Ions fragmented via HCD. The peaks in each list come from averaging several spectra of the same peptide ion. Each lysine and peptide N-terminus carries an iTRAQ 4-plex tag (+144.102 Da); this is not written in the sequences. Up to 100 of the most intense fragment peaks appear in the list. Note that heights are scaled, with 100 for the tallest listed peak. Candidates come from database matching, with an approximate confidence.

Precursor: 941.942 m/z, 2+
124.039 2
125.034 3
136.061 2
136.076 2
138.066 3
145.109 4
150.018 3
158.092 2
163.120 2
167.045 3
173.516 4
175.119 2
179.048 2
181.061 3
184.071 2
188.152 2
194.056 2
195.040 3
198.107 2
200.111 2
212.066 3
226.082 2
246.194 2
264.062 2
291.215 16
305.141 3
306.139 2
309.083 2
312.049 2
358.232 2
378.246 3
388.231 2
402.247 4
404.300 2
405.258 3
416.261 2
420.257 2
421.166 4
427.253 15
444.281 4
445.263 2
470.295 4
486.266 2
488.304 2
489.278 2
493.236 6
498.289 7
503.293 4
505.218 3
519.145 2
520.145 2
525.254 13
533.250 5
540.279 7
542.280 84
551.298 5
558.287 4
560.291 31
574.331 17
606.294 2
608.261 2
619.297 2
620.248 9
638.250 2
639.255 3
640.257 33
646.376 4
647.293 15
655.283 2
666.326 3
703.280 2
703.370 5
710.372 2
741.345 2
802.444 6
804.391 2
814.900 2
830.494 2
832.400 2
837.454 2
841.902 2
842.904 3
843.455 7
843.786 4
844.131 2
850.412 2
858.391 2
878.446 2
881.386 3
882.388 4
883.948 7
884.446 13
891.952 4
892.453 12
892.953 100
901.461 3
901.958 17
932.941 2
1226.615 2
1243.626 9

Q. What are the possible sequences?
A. RGS(+79.97)DPASGEVEASQLR
P(correct): 0.99

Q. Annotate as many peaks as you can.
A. 145.109 (intact tag) | 158.092 (y1-NH3) | 175.119 (y1) | 358.232 (b2) | 416.261 (y3) | 427.253 (b3-H3PO4) | 486.266 (y4-NH3) | 503.293 (y4) | 542.280 (b4-H3PO4) | 574.331 (y5) | 606.294 (b11-H3PO4 2+) | 640.257 (b4) | 655.283 (b11 2+) | 703.370 (y6) | 710.372 (b6-H3PO4) | 802.444 (y7) | 892.953 (parent-H3PO4 2+) | 932.941 (parent-H2O 2+) | 1243.626 (y12)